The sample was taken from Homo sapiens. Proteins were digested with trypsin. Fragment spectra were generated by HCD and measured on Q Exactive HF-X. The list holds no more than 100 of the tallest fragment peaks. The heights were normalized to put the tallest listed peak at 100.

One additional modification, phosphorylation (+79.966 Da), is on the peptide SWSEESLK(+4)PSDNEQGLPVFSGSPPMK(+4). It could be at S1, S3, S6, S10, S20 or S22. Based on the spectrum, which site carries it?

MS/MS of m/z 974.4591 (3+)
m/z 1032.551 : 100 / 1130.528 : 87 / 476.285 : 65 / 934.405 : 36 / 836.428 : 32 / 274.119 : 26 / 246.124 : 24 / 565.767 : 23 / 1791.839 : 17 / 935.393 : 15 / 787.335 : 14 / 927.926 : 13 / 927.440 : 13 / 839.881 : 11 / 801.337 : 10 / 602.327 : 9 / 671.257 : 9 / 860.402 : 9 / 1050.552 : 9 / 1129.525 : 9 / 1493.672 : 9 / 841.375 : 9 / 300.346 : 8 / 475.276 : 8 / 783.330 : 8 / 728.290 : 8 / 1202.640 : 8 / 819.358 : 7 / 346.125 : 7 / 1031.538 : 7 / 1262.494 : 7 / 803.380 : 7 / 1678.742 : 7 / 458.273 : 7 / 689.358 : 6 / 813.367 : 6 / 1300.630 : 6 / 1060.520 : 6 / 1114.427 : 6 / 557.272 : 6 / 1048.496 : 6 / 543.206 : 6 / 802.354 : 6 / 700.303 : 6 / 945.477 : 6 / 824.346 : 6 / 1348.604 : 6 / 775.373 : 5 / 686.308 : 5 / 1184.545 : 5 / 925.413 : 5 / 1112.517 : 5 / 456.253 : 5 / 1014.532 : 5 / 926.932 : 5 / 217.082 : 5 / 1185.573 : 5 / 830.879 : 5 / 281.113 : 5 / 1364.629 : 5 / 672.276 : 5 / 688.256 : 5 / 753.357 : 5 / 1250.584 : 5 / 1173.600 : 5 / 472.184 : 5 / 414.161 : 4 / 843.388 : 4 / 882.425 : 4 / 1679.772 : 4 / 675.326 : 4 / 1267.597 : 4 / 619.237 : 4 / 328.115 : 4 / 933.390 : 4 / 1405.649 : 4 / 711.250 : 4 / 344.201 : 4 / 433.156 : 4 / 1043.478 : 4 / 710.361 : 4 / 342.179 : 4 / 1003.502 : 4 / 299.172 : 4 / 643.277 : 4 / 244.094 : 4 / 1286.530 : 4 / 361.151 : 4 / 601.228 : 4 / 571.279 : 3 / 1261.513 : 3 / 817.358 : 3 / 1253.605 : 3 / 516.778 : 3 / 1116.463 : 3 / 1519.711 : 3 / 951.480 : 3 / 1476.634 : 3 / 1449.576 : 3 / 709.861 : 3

The position is S22, as in SWSEESLK(+4)PSDNEQGLPVFSGS(ph)PPMK(+4). Modification at S22 explains y5+ at 643.277 and y6+ at 700.303; modification at S20 does not. With the modification on S22 there is a fit to y10++ at 565.767, y8+ at 934.405 and y10+ at 1130.528; with it on S10 there is not. Putting the modification on S22 matches y10++ at 565.767, y8+ at 934.405 and y10+ at 1130.528; putting it on S6 does not.

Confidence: secure, 99%
Assigned peaks:
* 217.082 = internal SE
* 244.094 = internal NE
* 246.124 = a2+
* 274.119 = b2+
* 299.172 = internal QGL
* 328.115 = internal SEE-H2O
* 346.125 = internal SEE
* 361.151 = b3+
* 414.161 = internal PSDN
* 433.156 = internal SEES
* 458.273 = y4-H2O+
* 472.184 = b4-H2O+
* 476.285 = y4+
* 516.778 = y10-H3PO4++
* 543.206 = internal PSDNE
* 565.767 = y10++
* 601.228 = b5-H2O+
* 602.327 = y6-H3PO4+
* 619.237 = b5+
* 643.277 = y5+
* 688.256 = b6-H2O+
* 689.358 = y7-H3PO4+
* 700.303 = y6+
* 787.335 = y7+
* 801.337 = b7-H2O+
* 819.358 = b7+
* 830.879 = b15-H2O++
* 836.428 = y8-H3PO4+
* 839.881 = b15++
* 934.405 = y8+
* 951.480 = b8+
* 1032.551 = y10-H3PO4+
* 1112.517 = y10-H2O+
* 1130.528 = y10+
* 1250.584 = b11+
* 1300.630 = y12+
* 1364.629 = b12+
* 1476.634 = b13-NH3+
* 1493.672 = b13+
* 1678.742 = b15+
* 1791.839 = b16+